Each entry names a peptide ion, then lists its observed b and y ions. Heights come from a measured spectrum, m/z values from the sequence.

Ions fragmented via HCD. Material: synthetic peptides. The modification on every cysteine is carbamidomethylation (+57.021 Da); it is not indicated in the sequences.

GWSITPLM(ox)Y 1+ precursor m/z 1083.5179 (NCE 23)
539.253 (100)[y4] 640.301 (23)[y5] 902.444 (7)[b8] 329.117 (5)[y2] 545.272 (5)[b5]
840.417 (5)[y7] 755.409 (4)[b7] 753.385 (3)[y6] 642.325 (1)[b6]

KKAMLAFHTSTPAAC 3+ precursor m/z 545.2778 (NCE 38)
179.048 (100)[y1] 250.086 (22)[y2] 129.102 (16)[b2++] 257.197 (4)[b2] 608.829 (4)[b11++]
464.265 (3)[b8++] 514.789 (3)[b9++] 790.464 (3)[b7] 328.234 (2)[b3] 927.523 (2)[b8]
418.175 (1)[y4] 459.275 (1)[b4] 558.305 (1)[b10++] 572.359 (1)[b5] 692.874 (1)[b13++]
1216.651 (1)[b11]

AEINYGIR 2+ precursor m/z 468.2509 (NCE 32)
735.415 (100)[y6] 622.331 (98)[y5] 201.087 (55)[b2] 508.288 (35)[y4] 345.224 (27)[y3]
175.119 (14)[y1] 864.457 (8)[y7] 288.203 (4)[y2] 314.171 (2)[b3] 368.211 (2)[y6++]
428.214 (1)[b4]

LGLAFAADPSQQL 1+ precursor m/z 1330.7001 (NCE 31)
572.304 (100)[y5] 759.404 (23)[b8] 687.331 (13)[y6] 284.197 (12)[b3] 355.234 (12)[b4]
260.160 (11)[y2] 573.340 (11)[b6] 502.302 (9)[b5] 388.219 (8)[y3] 644.377 (8)[b7]
475.251 (4)[y4] 1071.547 (4)[b11] 758.368 (3)[y7] 976.473 (3)[y9] 171.113 (2)[b2]
829.405 (2)[y8] 943.488 (2)[b10]

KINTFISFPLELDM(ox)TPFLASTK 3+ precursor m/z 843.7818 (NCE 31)
763.435 (100)[y7] 951.530 (81)[b8] 335.193 (43)[y3] 1126.545 (37)[y10] 406.230 (36)[y4]
864.483 (35)[y8] 717.429 (24)[b6] 1011.518 (22)[y9] 1062.558 (21)[b18++] 804.461 (20)[b7]
519.314 (19)[y5] 1239.629 (18)[y11] 1290.709 (18)[b11] 789.908 (17)[y14++] 248.160 (15)[y2]
1161.667 (14)[b10] 604.345 (13)[b5] 147.113 (12)[y1] 382.221 (11)[y7++] 524.795 (10)[b9++]
1368.672 (9)[y12] 666.382 (8)[y6] 356.229 (5)[b3] 645.858 (4)[b11++] 1403.793 (4)[b12]
242.186 (3)[b2] 457.277 (3)[b4] 581.337 (3)[b10++] 863.442 (3)[y15++] 1481.756 (3)[y13]
1518.820 (3)[b13] 359.218 (2)[b6++] 402.734 (2)[b7++] 432.745 (2)[y8++] 620.318 (2)[y11++]
1048.583 (2)[b9] 1578.808 (2)[y14] 563.776 (1)[y10++] 702.400 (1)[b12++] 833.431 (1)[b14++]
883.955 (1)[b15++]

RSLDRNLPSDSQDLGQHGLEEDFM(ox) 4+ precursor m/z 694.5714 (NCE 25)
821.721 (100)[b22+++] 166.053 (86)[y1] 870.744 (53)[b23+++] 313.122 (36)[y2] 740.365 (23)[b20+++]
783.379 (19)[b21+++] 742.858 (15)[b13++] 697.351 (13)[b19+++] 577.799 (8)[b10++] 659.656 (7)[b18+++]
428.149 (6)[y3] 891.940 (4)[b16++] 557.191 (3)[y4] 640.649 (3)[b17+++] 428.243 (2)[b7++]
685.345 (2)[b12++] 960.470 (2)[b17++] 1178.478 (2)[y10] 621.315 (1)[b11++] 799.400 (1)[b14++]
827.911 (1)[b15++] 856.339 (1)[y7]

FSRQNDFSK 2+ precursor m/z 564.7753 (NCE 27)
748.337 (100)[b6] 381.213 (75)[y3] 234.145 (62)[y2] 147.113 (50)[y1] 895.406 (50)[b7]
982.438 (38)[b8] 374.672 (12)[b6++]

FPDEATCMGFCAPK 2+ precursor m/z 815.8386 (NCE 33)
244.166 (100)[y2] 679.323 (42)[y6] 1071.442 (39)[y9] 147.113 (36)[y1] 970.394 (36)[y8]
1386.549 (34)[y12] 742.304 (33)[y13++] 810.364 (29)[y7] 360.155 (25)[b3] 475.233 (25)[y4]
1142.479 (25)[y10] 315.203 (21)[y3] 489.198 (18)[b4] 245.128 (13)[b2] 622.302 (11)[y5]
560.235 (7)[b5]